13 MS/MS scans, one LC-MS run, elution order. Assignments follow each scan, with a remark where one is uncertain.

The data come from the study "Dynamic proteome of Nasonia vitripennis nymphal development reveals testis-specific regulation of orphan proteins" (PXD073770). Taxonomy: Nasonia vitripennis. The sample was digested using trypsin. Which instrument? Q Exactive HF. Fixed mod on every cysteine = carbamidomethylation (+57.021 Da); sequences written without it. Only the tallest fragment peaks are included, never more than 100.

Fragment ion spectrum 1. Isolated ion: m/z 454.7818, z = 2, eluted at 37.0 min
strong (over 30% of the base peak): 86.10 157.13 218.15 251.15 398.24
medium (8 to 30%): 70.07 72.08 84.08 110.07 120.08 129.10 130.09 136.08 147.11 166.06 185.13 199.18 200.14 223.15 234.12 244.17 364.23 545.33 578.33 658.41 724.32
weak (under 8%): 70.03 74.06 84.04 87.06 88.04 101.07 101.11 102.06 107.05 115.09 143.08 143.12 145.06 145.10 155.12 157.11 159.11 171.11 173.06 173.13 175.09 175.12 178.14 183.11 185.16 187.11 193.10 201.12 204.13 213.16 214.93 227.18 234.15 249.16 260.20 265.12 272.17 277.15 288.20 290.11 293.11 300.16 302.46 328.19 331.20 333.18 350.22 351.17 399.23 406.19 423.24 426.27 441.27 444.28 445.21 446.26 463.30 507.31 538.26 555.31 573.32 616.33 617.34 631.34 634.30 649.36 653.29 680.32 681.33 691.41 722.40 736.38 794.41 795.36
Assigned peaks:
| m/z | ion |
|---|---|
| 147.11 | y1+ |
| 218.15 | y2+ |
| 333.18 | y3+ |
| 446.26 | y4+ |
| 545.33 | y5+ |
| 658.41 | y6+ |
| 398.24 | y7++ |
| 251.15 | b2+ |
| 364.23 | b3+ |
| 463.30 | b4+ |
| 691.41 | b6+ |
| 129.10 | y1-H2O+ |
| 130.09 | y1-NH3+ |
| 200.14 | y2-H2O+ |
| 201.12 | y2-NH3+ |
| 223.15 | a2+ |
| 185.16 | internal-LV-CO |
| 213.16 | internal-LV |
| 300.16 | internal-LDA |
| 328.19 | internal-VLD |
| 350.22 | internal-HLV |
| 441.27 | internal-LVLD |
| 72.08 | immonium V |
| 84.08 | immonium K-NH3 |
| 86.10 | immonium L/I |
| 88.04 | immonium D |
| 101.11 | immonium K |
| 110.07 | immonium H |
Putative peptide: IHLVLDAK
Certainty: almost certain
Modifications: none
Precursor error: -0.1 ppm
Bonds covered: 7 of 7
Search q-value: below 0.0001
Protein match: Uncharacterized protein (A0A7M7HIQ2)
Order taken from the database: none
Probably co-isolated: LAADDFTR, charge 2, m/z 454.73; its peaks: y1+ 175.12, b2+ 185.13, y4+ 538.26, y5+ 653.29, y6+ 724.32, y7+ 795.36

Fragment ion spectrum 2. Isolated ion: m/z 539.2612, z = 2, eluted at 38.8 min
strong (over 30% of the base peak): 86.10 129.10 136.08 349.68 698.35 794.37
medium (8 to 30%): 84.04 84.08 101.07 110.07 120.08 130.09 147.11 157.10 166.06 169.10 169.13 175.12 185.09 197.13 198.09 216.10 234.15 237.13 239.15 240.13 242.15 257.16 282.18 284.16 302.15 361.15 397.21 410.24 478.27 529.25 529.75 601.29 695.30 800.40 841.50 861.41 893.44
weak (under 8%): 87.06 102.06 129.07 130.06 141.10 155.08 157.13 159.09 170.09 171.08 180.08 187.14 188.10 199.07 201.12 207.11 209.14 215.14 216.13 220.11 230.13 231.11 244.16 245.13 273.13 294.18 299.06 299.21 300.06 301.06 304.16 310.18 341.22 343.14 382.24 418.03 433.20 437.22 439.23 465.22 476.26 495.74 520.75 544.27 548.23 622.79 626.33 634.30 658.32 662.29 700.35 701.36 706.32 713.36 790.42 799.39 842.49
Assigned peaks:
| m/z | ion |
|---|---|
| 175.12 | y1+ |
| 304.16 | y2+ |
| 433.20 | y3+ |
| 548.23 | y4+ |
| 695.30 | y5+ |
| 794.37 | y6+ |
| 893.44 | y7+ |
| 495.74 | y8++ |
| 185.09 | b2+ |
| 284.16 | b3+ |
| 157.10 | a2+ |
| 84.04 | immonium E-H2O |
| 102.06 | immonium E |
| 120.08 | immonium F |
Putative peptide: SPVVFDEER
Certainty: highly likely
Modifications: none
Precursor error: -5.6 ppm
Bonds covered: 8 of 8
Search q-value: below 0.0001
Protein match: Myosin-IA (100122677, A0A7M7QSM4)
Order taken from the database: none

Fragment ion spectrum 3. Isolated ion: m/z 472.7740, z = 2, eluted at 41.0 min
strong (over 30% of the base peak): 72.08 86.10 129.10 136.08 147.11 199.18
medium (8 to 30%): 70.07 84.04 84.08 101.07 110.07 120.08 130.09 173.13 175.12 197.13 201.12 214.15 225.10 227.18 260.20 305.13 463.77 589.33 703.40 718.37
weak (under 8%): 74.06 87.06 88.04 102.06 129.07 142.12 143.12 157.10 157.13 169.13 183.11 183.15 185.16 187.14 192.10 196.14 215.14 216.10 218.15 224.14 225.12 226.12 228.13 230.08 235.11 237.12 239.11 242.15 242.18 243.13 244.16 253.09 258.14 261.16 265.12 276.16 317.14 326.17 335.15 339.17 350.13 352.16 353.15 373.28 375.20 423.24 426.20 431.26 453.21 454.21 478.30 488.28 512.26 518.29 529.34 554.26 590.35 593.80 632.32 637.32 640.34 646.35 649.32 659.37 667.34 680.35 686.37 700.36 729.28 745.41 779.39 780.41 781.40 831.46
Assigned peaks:
| m/z | ion |
|---|---|
| 175.12 | y1+ |
| 375.20 | y3+ |
| 488.28 | y4+ |
| 589.33 | y5+ |
| 718.37 | y6+ |
| 831.46 | y7+ |
| 227.18 | b2+ |
| 700.36 | y6-H2O+ |
| 199.18 | a2+ |
| 463.77 | parent-H2O++ |
| 74.06 | immonium T |
| 84.04 | immonium E-H2O |
| 86.10 | immonium L/I |
| 102.06 | immonium E |
Putative peptide: LLETIAER
Certainty: highly likely
Modifications: none
Precursor error: -0.4 ppm
Bonds covered: 6 of 7
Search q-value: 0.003
Protein match: Uncharacterized protein (A0A7M7QGB2)
Order taken from the database: A6-E7

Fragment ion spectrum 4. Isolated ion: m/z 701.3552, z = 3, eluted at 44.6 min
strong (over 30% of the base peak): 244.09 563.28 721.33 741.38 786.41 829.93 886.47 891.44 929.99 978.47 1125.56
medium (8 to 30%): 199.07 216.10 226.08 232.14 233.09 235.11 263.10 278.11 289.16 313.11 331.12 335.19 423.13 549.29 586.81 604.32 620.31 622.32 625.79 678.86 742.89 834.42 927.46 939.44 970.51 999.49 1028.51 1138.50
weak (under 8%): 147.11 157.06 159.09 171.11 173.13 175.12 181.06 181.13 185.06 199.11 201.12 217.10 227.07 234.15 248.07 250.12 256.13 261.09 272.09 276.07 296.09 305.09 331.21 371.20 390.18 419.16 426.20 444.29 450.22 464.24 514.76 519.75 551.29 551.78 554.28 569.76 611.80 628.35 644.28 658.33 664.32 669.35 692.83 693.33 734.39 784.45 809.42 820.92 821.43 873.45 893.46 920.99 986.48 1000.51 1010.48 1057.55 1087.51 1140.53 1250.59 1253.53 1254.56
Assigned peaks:
| m/z | ion |
|---|---|
| 175.12 | y1+ |
| 232.14 | y2+ |
| 628.35 | y6+ |
| 784.45 | y7+ |
| 586.81 | y11++ |
| 622.32 | y12++ |
| 678.86 | y13++ |
| 742.89 | y14++ |
| 786.41 | y15++ |
| 829.93 | y16++ |
| 886.47 | y17++ |
| 929.99 | y18++ |
| 244.09 | b2+ |
| 331.12 | b3+ |
| 734.39 | y14-NH3++ |
| 820.92 | y16-H2O++ |
| 226.08 | b2-H2O+ |
| 227.07 | b2-NH3+ |
| 313.11 | b3-H2O+ |
| 426.20 | b4-H2O+ |
| 216.10 | a2+ |
| 171.11 | internal-AV |
| 173.13 | internal-SL-CO |
| 201.12 | internal-SL |
Putative peptide: NESLSSQLAASTERPAVEGR
Certainty: almost certain
Modifications: none
Precursor error: +1.8 ppm
Bonds covered: 12 of 19
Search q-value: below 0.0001
Order taken from the database: N1-E2, A10-E13, P15-E18
Probably co-isolated: FDCSGLGDVDTSK, charge 2, m/z 700.80; its peaks: y1+ 147.11, y2+ 234.15, b2+ 263.10, y3+ 335.19, b3+ 423.13, y4+ 450.22, y5+ 549.29, y6+ 664.32, y7+ 721.33, y8+ 834.42, y9+ 891.44, y10+ 978.47, y11+ 1138.50, y12+ 1253.53

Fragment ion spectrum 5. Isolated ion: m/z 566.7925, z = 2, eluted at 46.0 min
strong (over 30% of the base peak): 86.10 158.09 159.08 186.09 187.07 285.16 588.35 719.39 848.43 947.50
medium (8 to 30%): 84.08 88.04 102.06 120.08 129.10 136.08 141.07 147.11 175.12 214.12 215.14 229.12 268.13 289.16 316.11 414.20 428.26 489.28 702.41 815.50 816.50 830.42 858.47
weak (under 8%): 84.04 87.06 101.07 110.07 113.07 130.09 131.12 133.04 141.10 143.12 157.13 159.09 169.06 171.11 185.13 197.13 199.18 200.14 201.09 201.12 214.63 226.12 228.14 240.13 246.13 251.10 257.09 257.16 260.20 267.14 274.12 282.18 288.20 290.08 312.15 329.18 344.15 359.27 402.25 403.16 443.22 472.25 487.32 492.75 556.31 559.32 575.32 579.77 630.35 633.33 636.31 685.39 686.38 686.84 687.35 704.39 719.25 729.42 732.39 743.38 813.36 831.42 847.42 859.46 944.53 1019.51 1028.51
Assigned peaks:
| m/z | ion |
|---|---|
| 175.12 | y1+ |
| 288.20 | y2+ |
| 402.25 | y3+ |
| 489.28 | y4+ |
| 588.35 | y5+ |
| 719.39 | y6+ |
| 848.43 | y7+ |
| 947.50 | y8+ |
| 186.09 | b2+ |
| 285.16 | b3+ |
| 414.20 | b4+ |
| 472.25 | y4-NH3+ |
| 830.42 | y7-H2O+ |
| 169.06 | b2-NH3+ |
| 267.14 | b3-H2O+ |
| 268.13 | b3-NH3+ |
| 87.06 | a1+ |
| 158.09 | a2+ |
| 257.16 | a3+ |
| 143.12 | internal-AV-CO |
| 171.11 | internal-AV |
| 200.14 | internal-NI-CO |
| 201.12 | internal-VE-CO |
| 228.14 | internal-NI |
| 229.12 | internal-VE |
| 84.04 | immonium E-H2O |
| 86.10 | immonium L/I |
| 102.06 | immonium E |
Putative peptide: NAVEMVSNIR
Certainty: almost certain
Modifications: none
Precursor error: -0.2 ppm
Bonds covered: 8 of 9
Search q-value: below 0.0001
Protein match: Neprilysin-2 (100115299, A0A7M7H5N6)
Order taken from the database: N1-A2
Probably co-isolated: ICEVAAELAR, charge 2, m/z 566.30; its peaks: b2+ 274.12, b3+ 403.16, y5+ 559.32, y6+ 630.35, y7+ 729.42, y8+ 858.47

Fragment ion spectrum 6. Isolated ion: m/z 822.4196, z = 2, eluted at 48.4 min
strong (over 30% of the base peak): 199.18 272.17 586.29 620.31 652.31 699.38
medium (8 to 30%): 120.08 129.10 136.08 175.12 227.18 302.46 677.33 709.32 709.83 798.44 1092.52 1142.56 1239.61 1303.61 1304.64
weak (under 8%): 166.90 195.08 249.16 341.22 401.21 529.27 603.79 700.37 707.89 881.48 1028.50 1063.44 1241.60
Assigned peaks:
| m/z | ion |
|---|---|
| 175.12 | y1+ |
| 272.17 | y2+ |
| 401.21 | y3+ |
| 529.27 | y4+ |
| 586.29 | y5+ |
| 699.38 | y6+ |
| 798.44 | y7+ |
| 1092.52 | y9+ |
| 603.79 | y10++ |
| 1303.61 | y11+ |
| 652.31 | y11++ |
| 709.32 | y12++ |
| 227.18 | b2+ |
| 341.22 | b3+ |
| 881.48 | y8-CH4SO+ |
| 1142.56 | y10-CH4SO+ |
| 1239.61 | y11-CH4SO+ |
| 620.31 | y11-CH4SO++ |
| 199.18 | a2+ |
Putative peptide: LINPNM(ox)M(ox)VLGQEPR
Certainty: almost certain
Modifications: oxidation on M6 and oxidation on M7
Precursor error: +4.6 ppm
Bonds covered: 11 of 13
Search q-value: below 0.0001
Protein match: 26S proteasome non-ATPase regulatory subunit 14 (100113844, A0A7M7G877)
Order taken from the database: none

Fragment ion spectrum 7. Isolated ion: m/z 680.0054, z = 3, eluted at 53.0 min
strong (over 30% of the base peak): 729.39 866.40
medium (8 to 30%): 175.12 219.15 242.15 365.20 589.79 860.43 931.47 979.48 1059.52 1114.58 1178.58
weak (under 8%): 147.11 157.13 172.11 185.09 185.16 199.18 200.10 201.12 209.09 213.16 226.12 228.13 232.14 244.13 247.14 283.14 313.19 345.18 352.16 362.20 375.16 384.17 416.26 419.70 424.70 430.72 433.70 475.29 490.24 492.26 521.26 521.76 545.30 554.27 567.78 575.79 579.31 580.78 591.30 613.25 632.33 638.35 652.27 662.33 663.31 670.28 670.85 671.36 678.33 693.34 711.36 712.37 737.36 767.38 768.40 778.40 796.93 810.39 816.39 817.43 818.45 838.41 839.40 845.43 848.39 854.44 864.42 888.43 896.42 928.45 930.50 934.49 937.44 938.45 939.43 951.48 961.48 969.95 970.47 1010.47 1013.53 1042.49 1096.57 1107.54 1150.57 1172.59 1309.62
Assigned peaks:
| m/z | ion |
|---|---|
| 175.12 | y1+ |
| 416.26 | y3+ |
| 545.30 | y4+ |
| 632.33 | y5+ |
| 729.39 | y6+ |
| 365.20 | y6++ |
| 860.43 | y7+ |
| 430.72 | y7++ |
| 931.47 | y8+ |
| 1059.52 | y9+ |
| 1172.59 | y10+ |
| 613.25 | b5+ |
| 670.28 | b6+ |
| 384.17 | b7++ |
| 866.40 | b8+ |
| 433.70 | b8++ |
| 979.48 | b9+ |
| 490.24 | b9++ |
| 1107.54 | b10+ |
| 554.27 | b10++ |
| 1178.58 | b11+ |
| 589.79 | b11++ |
| 1309.62 | b12+ |
| 712.37 | y6-NH3+ |
| 1042.49 | y9-NH3+ |
| 521.26 | y9-H2O++ |
| 652.27 | b6-H2O+ |
| 375.16 | b7-H2O++ |
| 848.39 | b8-H2O+ |
| 424.70 | b8-H2O++ |
| 961.48 | b9-H2O+ |
| 580.78 | b11-H2O++ |
| 951.48 | a9+ |
| 172.11 | internal-QA-CO |
| 185.09 | internal-PS |
| 185.16 | internal-VL-CO |
| 200.10 | internal-QA |
| 213.16 | internal-VL |
| 242.15 | internal-LQ |
| 313.19 | internal-LQA |
| 579.31 | internal-PDGPVL |
Putative peptide: EDRPDGPVLQAMPSEQIR
Certainty: almost certain
Modifications: none
Precursor error: -0.3 ppm
Bonds covered: 12 of 17
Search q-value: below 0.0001
Protein match: Eukaryotic translation initiation factor 3 subunit A (100116055, A0A7M7GFH7)
Order taken from the database: E1-D5, Q16-I17

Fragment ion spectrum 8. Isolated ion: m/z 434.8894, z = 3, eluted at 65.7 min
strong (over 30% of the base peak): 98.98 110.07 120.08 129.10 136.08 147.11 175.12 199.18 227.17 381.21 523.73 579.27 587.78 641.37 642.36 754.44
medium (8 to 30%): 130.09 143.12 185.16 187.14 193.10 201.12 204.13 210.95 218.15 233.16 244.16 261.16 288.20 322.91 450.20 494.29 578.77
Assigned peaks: no assignments
Putative peptide: unidentified

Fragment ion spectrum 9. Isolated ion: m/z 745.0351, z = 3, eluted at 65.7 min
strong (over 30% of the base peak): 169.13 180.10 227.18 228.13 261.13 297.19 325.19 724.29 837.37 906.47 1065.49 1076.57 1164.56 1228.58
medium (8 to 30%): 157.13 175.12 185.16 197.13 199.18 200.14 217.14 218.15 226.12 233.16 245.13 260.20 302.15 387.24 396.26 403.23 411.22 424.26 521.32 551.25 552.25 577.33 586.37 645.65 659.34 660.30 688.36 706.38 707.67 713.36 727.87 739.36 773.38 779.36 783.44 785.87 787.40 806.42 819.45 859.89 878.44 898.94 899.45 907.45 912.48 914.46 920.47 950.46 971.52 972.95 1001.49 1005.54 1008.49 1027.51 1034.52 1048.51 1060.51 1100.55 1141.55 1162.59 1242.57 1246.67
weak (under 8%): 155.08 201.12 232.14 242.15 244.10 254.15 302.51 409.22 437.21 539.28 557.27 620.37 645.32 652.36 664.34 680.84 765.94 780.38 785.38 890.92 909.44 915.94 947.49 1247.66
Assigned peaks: no assignments
Putative peptide: not identified

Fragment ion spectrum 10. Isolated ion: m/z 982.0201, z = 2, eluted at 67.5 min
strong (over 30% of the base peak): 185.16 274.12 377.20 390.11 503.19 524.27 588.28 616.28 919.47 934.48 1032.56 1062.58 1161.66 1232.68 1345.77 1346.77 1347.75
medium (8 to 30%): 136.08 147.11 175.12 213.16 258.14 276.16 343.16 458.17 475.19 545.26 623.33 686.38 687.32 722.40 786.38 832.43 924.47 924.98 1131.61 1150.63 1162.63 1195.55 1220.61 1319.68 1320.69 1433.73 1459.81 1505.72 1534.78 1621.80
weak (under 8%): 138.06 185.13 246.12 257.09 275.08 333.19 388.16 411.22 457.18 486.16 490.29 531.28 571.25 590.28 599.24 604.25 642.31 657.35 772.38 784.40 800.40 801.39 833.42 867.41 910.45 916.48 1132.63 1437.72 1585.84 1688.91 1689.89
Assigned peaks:
| m/z | ion |
|---|---|
| 147.11 | y1+ |
| 276.16 | y2+ |
| 490.29 | y4+ |
| 832.43 | y8+ |
| 919.47 | y9+ |
| 1032.56 | y10+ |
| 1232.68 | y12+ |
| 1433.73 | y14+ |
| 1534.78 | y15+ |
| 1621.80 | y16+ |
| 213.16 | b2+ |
| 1131.61 | b11+ |
| 258.14 | y2-H2O+ |
| 588.28 | y5-NH3+ |
| 867.41 | y17-NH3++ |
| 916.48 | y18-H2O++ |
| 411.22 | b4-H2O+ |
| 185.16 | a2+ |
| 343.16 | internal-GGLD |
Putative peptide: LVESTSNTVISGGLDTLEK
Certainty: almost certain
Modifications: none
Precursor error: +5.1 ppm
Bonds covered: 11 of 18
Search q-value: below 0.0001
Protein match: Protein FAM114A2 (100119337, A0A7M7H9D8)
Order taken from the database: L1-V2, S6-N7, T8-V9, G12-D15, T16-L17
Probably co-isolated: ICNDIIAVKPDVVFTEK, charge 2, m/z 981.03; its peaks: b2+ 274.12, y3+ 377.20, b4+ 503.19, y4+ 524.27, b5+ 616.28, y5+ 623.33, b7+ 800.40, y8+ 934.48, y9+ 1062.58, y10+ 1161.66, y12+ 1345.77

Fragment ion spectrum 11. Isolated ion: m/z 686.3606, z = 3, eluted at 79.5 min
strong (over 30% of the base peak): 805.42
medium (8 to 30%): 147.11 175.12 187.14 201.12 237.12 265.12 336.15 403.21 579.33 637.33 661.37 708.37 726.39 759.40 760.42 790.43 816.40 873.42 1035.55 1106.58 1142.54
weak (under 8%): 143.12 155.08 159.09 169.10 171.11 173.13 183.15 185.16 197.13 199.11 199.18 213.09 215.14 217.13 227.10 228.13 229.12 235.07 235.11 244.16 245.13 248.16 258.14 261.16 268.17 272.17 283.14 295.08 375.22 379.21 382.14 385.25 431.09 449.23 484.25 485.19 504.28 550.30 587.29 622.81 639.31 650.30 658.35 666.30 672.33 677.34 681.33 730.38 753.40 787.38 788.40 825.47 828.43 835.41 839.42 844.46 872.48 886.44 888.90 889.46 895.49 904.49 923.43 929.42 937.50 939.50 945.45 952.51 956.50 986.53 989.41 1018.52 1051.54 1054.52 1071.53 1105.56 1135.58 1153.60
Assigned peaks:
| m/z | ion |
|---|---|
| 175.12 | y1+ |
| 550.30 | y4+ |
| 637.33 | y5+ |
| 708.37 | y6+ |
| 805.42 | y7+ |
| 403.21 | y7++ |
| 904.49 | y8+ |
| 1105.56 | y11+ |
| 639.31 | b5+ |
| 839.42 | b7+ |
| 952.51 | b8+ |
| 1153.60 | b11+ |
| 788.40 | y7-NH3+ |
| 1135.58 | b11-H2O+ |
| 228.13 | internal-LGG |
| 258.14 | internal-SLG |
| 268.17 | internal-VPA |
Putative peptide: FKDTFLSLGGSVPASEVFR
Certainty: almost certain
Modifications: none
Precursor error: -1.4 ppm
Bonds covered: 9 of 18
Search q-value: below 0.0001
Protein match: oligopeptidase A (A0A7M7G3R9)
Order taken from the database: F1-F5, L6-S7, G9-S11, E16-F18
Probably co-isolated: TYAYLTPDLWK, charge 2, m/z 685.85; its peaks: y1+ 147.11, b2+ 265.12, b3+ 336.15, y5+ 658.35, y6+ 759.40, y7+ 872.48, y8+ 1035.55, y9+ 1106.58

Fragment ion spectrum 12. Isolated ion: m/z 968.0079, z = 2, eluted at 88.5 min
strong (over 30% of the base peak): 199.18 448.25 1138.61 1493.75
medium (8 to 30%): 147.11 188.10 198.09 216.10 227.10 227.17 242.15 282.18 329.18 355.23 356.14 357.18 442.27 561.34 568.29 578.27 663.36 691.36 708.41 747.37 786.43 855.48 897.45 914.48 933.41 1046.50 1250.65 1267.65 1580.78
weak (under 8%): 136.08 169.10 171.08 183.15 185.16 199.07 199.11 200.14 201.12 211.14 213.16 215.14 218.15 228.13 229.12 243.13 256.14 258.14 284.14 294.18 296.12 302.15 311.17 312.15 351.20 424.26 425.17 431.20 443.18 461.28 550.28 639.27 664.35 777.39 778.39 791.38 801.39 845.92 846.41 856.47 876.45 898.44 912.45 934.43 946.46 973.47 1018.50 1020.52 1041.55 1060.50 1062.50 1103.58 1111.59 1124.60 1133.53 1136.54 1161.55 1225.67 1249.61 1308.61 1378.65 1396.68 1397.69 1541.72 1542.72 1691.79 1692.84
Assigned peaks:
| m/z | ion |
|---|---|
| 147.11 | y1+ |
| 294.18 | y2+ |
| 351.20 | y3+ |
| 448.25 | y4+ |
| 561.34 | y5+ |
| 708.41 | y6+ |
| 855.48 | y7+ |
| 1041.55 | y8+ |
| 1138.61 | y9+ |
| 1267.65 | y10+ |
| 1396.68 | y11+ |
| 1493.75 | y12+ |
| 747.37 | y12++ |
| 1580.78 | y13+ |
| 227.17 | b2+ |
| 355.23 | b3+ |
| 442.27 | b4+ |
| 1691.79 | y14-NH3+ |
| 845.92 | y14-H2O++ |
| 846.41 | y14-NH3++ |
| 424.26 | b4-H2O+ |
| 876.45 | b8-H2O+ |
| 199.18 | a2+ |
| 183.15 | internal-LP-CO |
| 188.10 | internal-QS-CO |
| 198.09 | internal-QS-H2O |
| 199.11 | internal-PE-CO |
| 211.14 | internal-LP |
| 216.10 | internal-QS |
| 227.10 | internal-PE |
| 242.15 | internal-LQ |
| 256.14 | internal-PW-CO |
| 284.14 | internal-PW |
| 302.15 | internal-PGF |
| 311.17 | internal-LQS-H2O |
| 329.18 | internal-LQS |
| 356.14 | internal-PEE |
| 431.20 | internal-PWF |
| 443.18 | internal-SPEE |
| 578.27 | internal-PWFF |
| 639.27 | internal-PEEPW |
| 691.36 | internal-PWFFL |
| 1397.69 | y11+ isotope |
Putative peptide: ILQSPEEPWFFLPGFK
Certainty: almost certain
Modifications: none
Precursor error: +1.8 ppm
Bonds covered: 14 of 15
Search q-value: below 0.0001
Protein match: Vitellogenin domain-containing protein (A0A7M7G6M5)
Order taken from the database: none

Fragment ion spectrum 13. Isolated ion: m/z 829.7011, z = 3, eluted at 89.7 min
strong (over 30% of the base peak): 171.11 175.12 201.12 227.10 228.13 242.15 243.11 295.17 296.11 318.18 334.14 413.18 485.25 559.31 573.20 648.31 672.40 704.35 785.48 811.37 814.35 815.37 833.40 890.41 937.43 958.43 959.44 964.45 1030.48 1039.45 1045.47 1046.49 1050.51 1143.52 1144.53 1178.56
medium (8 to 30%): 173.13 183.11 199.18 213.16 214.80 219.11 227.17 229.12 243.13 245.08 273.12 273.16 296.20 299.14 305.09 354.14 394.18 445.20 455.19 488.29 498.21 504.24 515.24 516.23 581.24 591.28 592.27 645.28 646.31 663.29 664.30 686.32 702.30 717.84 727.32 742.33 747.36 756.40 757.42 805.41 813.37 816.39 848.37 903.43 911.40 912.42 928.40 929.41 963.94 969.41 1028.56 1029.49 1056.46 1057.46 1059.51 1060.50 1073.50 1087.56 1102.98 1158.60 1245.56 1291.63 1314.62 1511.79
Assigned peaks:
| m/z | ion |
|---|---|
| 295.17 | y2+ |
| 455.19 | y3+ |
| 727.32 | y6+ |
| 969.41 | y8+ |
| 171.11 | b2+ |
| 318.18 | b3+ |
| 504.24 | b5+ |
| 591.28 | b6+ |
| 704.35 | b7+ |
| 833.40 | b8+ |
| 1059.51 | b10+ |
| 1245.56 | b11+ |
| 581.24 | y5-H2O+ |
| 805.41 | a8+ |
Putative peptide: GIFADSLEPEWCLQNQGSCYL
Certainty: almost certain
Modifications: only the fixed ones
Precursor error: -2.7 ppm
Bonds covered: 12 of 20
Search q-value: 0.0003
Order taken from the database: G1-I2, A4-D5, P9-E10, C12-L13, Q14-N15, Q16-S18, Y20-L21